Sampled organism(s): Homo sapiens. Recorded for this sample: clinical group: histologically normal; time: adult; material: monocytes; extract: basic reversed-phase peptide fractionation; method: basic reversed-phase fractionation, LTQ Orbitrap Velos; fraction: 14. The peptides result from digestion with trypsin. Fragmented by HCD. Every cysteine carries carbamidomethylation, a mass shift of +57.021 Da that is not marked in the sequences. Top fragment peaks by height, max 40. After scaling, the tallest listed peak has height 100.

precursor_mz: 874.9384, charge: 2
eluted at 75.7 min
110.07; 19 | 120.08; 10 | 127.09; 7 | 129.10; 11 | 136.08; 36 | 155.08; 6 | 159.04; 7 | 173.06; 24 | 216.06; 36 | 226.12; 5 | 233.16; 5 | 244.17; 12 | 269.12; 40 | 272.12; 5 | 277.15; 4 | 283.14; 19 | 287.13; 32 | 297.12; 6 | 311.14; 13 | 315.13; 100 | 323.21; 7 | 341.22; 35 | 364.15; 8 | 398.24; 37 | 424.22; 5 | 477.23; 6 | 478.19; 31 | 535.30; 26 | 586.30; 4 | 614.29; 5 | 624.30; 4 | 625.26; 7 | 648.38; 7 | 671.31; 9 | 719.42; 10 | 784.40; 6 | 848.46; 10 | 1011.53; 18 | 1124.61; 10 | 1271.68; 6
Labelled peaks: 244.17 y2 +PK, 341.22 y3 +P, 398.24 y4 +G, 535.30 y5 +H, 648.38 y6 +L, 719.42 y7 +A, 848.46 y8 +E, 1011.53 y9 +Y, 1124.61 y10 +L, 1271.68 y11 +F, 159.04 b1 +[+43.0058]-D, 216.06 b2 +G, 315.13 b3 +V, 478.19 b4 +Y, 625.26 b5 +F, 129.10 y1-H2O, 323.21 y3-H2O, 297.12 b3-H2O, 287.13 a3, 127.09 internal GP-CO, 155.08 internal GP, 277.15 internal LY, 283.14 internal YF-CO, 311.14 internal YF, 364.15 internal YEA, 424.22 internal YFL, 477.23 internal LYEA, 110.07 imm H, 120.08 imm F, 136.08 imm Y
Best hit: [+43.0058]-DGVYFLYEALHGPPK, 0.99
PTMs: carbamylation on the N-terminus
Theoretical neutral mass: 1747.8570 Da
Intensity explained: 83%
Cleavages seen: 13 of 14
Taxon: Homo sapiens
Neutral mass: 1747.862 Da
Residues whose order the peaks leave open: P14-K15